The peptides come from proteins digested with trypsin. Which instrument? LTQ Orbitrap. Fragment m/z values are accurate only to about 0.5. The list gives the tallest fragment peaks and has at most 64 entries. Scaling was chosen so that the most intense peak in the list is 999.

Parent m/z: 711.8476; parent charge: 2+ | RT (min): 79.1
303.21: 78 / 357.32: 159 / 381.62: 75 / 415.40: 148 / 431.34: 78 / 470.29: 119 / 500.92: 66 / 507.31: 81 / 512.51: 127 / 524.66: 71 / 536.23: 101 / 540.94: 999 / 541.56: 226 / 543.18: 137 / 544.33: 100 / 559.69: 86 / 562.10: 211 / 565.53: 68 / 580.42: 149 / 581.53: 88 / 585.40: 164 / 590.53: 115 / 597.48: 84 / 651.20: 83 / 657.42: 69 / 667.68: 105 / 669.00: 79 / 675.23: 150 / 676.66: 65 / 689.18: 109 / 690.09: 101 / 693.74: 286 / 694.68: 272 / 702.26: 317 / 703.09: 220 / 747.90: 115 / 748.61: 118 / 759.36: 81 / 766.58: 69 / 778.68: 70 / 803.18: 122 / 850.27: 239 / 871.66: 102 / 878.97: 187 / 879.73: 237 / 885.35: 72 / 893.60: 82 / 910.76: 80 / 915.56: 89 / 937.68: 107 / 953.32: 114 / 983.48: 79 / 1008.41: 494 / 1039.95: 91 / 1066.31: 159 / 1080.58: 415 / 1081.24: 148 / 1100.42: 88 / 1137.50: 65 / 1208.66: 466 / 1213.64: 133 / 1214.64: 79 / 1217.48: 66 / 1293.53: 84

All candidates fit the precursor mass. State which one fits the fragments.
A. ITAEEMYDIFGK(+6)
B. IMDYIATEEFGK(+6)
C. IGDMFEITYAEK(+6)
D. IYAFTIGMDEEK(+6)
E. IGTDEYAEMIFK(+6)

Final answer: A, ITAEEMYDIFGK(+6). b and y ions that find a matching peak: 14 for A, 4 for B, 2 for C, 3 for D and 2 for E.

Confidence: firm
Assignments:
y3 357.32
y4 470.29
y5 585.40
y6 748.61
y7 879.73
y8 1008.41
y9 1137.50
y10 1208.66
b4 415.40
b6 675.23
b8 953.32
b10 1213.64
y7-H2O²⁺ 431.34
b6-H2O 657.42
b10 M+1 1214.64